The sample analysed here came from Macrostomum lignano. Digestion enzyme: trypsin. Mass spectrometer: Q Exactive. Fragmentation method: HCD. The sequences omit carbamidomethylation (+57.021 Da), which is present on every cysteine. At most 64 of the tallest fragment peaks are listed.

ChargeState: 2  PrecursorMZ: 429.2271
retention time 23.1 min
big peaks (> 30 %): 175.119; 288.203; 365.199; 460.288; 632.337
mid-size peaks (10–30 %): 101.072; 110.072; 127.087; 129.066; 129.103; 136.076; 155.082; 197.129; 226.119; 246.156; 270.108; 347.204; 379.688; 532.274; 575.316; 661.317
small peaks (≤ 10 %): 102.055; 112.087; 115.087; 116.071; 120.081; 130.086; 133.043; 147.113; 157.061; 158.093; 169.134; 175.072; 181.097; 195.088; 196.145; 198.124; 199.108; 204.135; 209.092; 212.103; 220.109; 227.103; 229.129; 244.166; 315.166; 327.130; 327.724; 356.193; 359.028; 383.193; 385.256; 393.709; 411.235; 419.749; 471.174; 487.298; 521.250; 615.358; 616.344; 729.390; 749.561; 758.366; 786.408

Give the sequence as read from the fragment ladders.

Precursor m/z 429.2271 at 2+ works out to 856.440 Da neutral mass.

Reading from the C-terminal end, the y series starts at water plus a proton (19.018):
y1 175.119: +156.101 = R
y2 246.156: +71.037 = A
y3 347.204: +101.048 = T
y4 460.288: +113.084 = L/I
y5 575.316: +115.028 = D
y6 632.337: +57.021 = G
y7 729.390: +97.053 = P
y8 786.408: +57.018 = G
Difference between MH+ and the last y ion: 71.04 = A

Beginning at a proton (1.007), read the b ions from the N-terminus:
b ion 129.066: +128.059 = possibly Q, or A + G (order not shown)
b ion 226.119: +97.053 = P

Match: AGPGDLTAR, calculated mass 856.440 Da. The masses do not tell L from I, so that choice is not read from the ladders.

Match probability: 99%
Fragment assignments:
101.07,a2
112.09,R-17 immonium
127.09,int GP-28
129.07,b2
155.08,int GP
158.09,y1-17
175.12,y1
198.12,a3
212.10,int GPG
226.12,b3
229.13,y2-17
246.16,y2
270.11,int PGD
327.13,int GPGD
347.20,y3
356.19,y7-18(2+)
365.20,y7(2+)
383.19,int PGDL
393.71,y8(2+)
460.29,y4
575.32,y5
632.34,y6
729.39,y7
786.41,y8